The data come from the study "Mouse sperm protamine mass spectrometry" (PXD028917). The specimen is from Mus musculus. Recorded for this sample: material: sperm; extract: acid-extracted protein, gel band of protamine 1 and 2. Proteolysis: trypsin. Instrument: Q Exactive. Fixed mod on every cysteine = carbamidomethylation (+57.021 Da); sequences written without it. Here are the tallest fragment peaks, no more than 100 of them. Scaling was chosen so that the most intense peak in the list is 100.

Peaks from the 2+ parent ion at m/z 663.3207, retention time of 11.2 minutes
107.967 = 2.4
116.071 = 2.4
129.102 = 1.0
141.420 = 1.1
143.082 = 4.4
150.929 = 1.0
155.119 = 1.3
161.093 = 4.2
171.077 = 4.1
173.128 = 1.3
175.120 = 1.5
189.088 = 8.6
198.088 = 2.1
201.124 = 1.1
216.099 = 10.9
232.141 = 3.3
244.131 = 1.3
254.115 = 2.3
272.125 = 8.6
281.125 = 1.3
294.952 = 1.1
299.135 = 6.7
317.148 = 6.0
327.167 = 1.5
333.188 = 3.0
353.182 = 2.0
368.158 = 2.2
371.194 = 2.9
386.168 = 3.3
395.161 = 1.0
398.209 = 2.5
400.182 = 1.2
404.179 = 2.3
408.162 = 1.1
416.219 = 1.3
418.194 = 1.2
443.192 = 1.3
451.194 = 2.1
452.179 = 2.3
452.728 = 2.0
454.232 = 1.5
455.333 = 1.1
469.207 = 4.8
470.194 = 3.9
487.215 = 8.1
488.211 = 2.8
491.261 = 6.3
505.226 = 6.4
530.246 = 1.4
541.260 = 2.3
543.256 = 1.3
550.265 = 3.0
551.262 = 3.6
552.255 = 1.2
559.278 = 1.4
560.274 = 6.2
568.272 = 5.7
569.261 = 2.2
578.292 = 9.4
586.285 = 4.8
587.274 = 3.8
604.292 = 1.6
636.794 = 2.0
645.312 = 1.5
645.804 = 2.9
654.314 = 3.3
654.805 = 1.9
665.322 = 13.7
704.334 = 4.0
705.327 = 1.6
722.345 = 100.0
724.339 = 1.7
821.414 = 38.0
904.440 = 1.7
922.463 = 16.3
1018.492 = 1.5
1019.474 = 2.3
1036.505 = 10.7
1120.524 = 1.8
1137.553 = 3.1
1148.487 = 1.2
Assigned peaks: 175.120 is y1+, 232.141 is y2+, 333.188 is y3+, 491.261 is y5+, 578.292 is y6+, 665.322 is y7+, 722.345 is y8+, 821.414 is y9+, 922.463 is y10+, 1036.505 is y11+, 1137.553 is y12+, 189.088 is b2+, 404.179 is b4+, 505.226 is b5+, 604.292 is b6+, 704.334 is y8-H2O+, 452.728 is y10-H2O++, 1018.492 is y11-H2O+, 1019.474 is y11-NH3+, 1120.524 is y12-NH3+, 171.077 is b2-H2O+, 272.125 is b3-H2O+, 386.168 is b4-H2O+, 487.215 is b5-H2O+, 586.285 is b6-H2O+, 587.274 is b6-NH3+, 161.093 is a2+, 654.314 is parent-H2O++, 654.805 is parent-NH3++, 173.128 is int(TV-CO), 198.088 is int(TN-H2O), 201.124 is int(TV), 216.099 is int(TN), 244.131 is int(VGS), 299.135 is int(TTN-H2O), 317.148 is int(TTN), 418.194 is int(TTNT)
Plausible peptides:
- STTNTVGSSGTTGR [very strong]
Modifications: none
Elemental formula: C50H88N18O24
Matched intensity: 76%
Bond coverage: 11 of 13
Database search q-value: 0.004
Protein: Protein MENT (Ment, Q569E4)
Protein positions: 134-147
Taxon: Mus musculus
Measured neutral mass: 1324.627 Da